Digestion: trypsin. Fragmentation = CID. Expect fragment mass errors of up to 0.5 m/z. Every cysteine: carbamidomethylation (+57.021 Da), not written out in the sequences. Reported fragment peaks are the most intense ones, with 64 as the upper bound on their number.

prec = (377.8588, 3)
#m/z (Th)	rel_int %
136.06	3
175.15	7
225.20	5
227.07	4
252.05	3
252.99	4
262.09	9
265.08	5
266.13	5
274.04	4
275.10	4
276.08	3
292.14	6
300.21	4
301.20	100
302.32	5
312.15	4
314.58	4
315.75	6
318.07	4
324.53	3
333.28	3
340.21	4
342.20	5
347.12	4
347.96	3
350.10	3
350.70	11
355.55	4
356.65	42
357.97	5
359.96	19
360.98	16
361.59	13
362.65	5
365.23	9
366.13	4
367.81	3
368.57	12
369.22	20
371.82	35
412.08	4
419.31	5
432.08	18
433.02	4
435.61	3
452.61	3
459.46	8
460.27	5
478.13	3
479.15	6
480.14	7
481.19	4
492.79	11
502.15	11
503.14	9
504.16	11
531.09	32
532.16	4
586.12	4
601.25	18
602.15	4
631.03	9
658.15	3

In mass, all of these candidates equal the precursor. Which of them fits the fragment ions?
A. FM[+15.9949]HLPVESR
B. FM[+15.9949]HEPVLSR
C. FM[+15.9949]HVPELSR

Selected: C, FM[+15.9949]HVPELSR. Number of matched b and y ions: 8 for A, 9 for B and 15 for C.

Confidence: 0.99
Matched peaks: 262.09: y2 | 504.16: y4 | 601.25: y5 | 301.20: y5++ | 350.70: y6++ | 492.79: y8++ | 432.08: b3 | 531.09: b4 | 371.82: precursor-H2O+++ | 433.02: b3 M+1 | 532.16: b4 M+1 | 602.15: y5 M+1